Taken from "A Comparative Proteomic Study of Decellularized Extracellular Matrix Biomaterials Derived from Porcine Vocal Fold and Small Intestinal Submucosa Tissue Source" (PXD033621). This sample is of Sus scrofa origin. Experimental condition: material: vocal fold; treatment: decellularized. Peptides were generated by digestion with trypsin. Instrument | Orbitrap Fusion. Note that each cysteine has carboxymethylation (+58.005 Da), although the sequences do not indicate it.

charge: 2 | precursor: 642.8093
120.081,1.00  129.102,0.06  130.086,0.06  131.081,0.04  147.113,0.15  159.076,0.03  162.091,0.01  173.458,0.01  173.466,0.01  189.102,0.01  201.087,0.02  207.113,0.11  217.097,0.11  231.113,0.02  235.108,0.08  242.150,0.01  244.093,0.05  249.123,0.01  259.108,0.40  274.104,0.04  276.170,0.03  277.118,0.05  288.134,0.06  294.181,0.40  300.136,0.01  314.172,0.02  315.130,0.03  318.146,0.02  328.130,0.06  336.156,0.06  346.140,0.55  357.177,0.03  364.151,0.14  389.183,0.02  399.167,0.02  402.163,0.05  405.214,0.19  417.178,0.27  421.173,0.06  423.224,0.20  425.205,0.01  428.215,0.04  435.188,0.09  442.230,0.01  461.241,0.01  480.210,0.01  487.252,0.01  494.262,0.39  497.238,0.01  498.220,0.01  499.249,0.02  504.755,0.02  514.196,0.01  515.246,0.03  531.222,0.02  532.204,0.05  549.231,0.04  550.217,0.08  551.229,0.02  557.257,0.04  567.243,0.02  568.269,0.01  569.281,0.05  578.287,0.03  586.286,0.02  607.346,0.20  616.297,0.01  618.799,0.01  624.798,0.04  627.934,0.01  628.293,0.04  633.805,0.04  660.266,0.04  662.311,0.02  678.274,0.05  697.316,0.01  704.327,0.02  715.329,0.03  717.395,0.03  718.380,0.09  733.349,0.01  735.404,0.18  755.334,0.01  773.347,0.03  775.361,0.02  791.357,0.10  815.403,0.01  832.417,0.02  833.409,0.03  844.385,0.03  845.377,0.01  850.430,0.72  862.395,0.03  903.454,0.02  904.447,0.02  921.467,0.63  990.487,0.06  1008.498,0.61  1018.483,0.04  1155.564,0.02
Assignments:
| m/z | ion |
|---|---|
| 120.081 | immonium F |
| 129.102 | y1-H2O |
| 130.086 | y1-NH3 |
| 131.081 | int SA-CO |
| 147.113 | y1 |
| 159.076 | int SA |
| 201.087 | int AE |
| 207.113 | int FS-CO |
| 217.097 | int FS-H2O |
| 235.108 | int FS |
| 242.150 | int QI |
| 244.093 | int DQ |
| 249.123 | a2 |
| 259.108 | b2-H2O |
| 274.104 | int SAD |
| 276.170 | y2-H2O |
| 277.118 | b2 |
| 294.181 | y2 |
| 314.172 | int IAE |
| 315.130 | int ADQ |
| 336.156 | a3 |
| 346.140 | b3-H2O |
| 357.177 | int DQI |
| 364.151 | b3 |
| 402.163 | int SADQ |
| 405.214 | y3-H2O |
| 417.178 | b4-H2O |
| 421.173 | int FSAD |
| 423.224 | y3 |
| 428.215 | int ADQI |
| 435.188 | b4 |
| 442.230 | int QIAE |
| 461.241 | y8++ |
| 494.262 | y4 |
| 504.755 | y9++ |
| 532.204 | b5-H2O |
| 550.217 | b5 |
| 569.281 | y10-H2O++ |
| 578.287 | y10++ |
| 607.346 | y5 |
| 633.805 | parent-H2O++ |
| 660.266 | b6-H2O |
| 678.274 | b6 |
| 717.395 | y6-H2O |
| 718.380 | y6-NH3 |
| 735.404 | y6 |
| 773.347 | b7-H2O |
| 791.357 | b7 |
| 832.417 | y7-H2O |
| 833.409 | y7-NH3 |
| 844.385 | b8-H2O |
| 850.430 | y7 |
| 862.395 | b8 |
| 903.454 | y8-H2O |
| 904.447 | y8-NH3 |
| 921.467 | y8 |
| 990.487 | y9-H2O |
| 1008.498 | y9 |
| 1155.564 | y10 |
Shortlist:
1) [+42.0106]-SFSADQIAEFK (prob. 0.99)
Elemental formula: C58H85N13O20 | Precursor mass error: +0.5 ppm | Matched intensity: 91%